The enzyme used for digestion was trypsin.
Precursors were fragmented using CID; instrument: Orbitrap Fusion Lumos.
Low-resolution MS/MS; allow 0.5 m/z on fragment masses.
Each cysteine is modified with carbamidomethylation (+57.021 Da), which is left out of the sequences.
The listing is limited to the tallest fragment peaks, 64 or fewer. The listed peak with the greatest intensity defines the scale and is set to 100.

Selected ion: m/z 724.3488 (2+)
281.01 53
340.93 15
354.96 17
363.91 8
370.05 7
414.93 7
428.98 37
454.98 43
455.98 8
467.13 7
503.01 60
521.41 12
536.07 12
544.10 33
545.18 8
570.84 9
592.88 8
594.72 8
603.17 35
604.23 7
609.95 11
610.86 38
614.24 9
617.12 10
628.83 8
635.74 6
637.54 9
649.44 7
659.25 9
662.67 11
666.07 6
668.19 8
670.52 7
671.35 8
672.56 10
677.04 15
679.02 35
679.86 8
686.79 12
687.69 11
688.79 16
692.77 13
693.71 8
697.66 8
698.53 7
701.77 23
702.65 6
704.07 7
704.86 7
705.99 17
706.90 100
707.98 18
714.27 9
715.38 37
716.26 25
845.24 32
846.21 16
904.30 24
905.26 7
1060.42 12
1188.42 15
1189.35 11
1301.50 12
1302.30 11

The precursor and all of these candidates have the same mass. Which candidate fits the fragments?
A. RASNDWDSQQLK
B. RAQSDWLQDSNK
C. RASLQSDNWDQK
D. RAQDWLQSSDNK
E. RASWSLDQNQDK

A, peptide RASNDWDSQQLK. Tally of matched b and y ions: 11 for A, 6 for B, 2 for C, 3 for D and 3 for E.

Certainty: confident
Explained peaks:
mz,ion
370.05,y3-H2O
428.98,b4
544.10,b5
545.18,b5 13C
594.72,b10++
603.17,y5
604.23,y5 13C
610.86,y10++
715.38,prec-H2O++
845.24,b7
846.21,b7 13C
904.30,y7
905.26,y7 13C
1060.42,b9
1188.42,b10
1189.35,b10 13C
1301.50,b11